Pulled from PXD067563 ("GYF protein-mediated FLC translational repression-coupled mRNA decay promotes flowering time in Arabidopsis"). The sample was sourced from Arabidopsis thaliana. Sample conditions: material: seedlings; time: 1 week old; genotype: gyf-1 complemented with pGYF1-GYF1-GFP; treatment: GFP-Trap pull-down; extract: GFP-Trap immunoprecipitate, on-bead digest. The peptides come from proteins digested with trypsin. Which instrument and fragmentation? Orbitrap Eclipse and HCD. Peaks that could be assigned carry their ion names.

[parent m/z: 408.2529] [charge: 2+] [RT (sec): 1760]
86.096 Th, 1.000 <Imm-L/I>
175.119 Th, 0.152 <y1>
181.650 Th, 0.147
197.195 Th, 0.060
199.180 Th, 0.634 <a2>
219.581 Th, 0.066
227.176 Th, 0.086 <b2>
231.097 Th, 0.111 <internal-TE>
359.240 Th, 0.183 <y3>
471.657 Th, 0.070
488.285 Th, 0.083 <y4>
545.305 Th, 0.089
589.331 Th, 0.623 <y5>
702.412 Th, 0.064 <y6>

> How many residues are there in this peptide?
7 residues long.

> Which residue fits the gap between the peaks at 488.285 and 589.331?
The match is threonine (T): gap 101.046, residue mass 101.048.

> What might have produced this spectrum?
- LITEIAR: 0.99

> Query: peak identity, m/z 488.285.
The peak at m/z 488.285 belongs to y4, i.e. the last 4 residues (EIAR), charge 1+.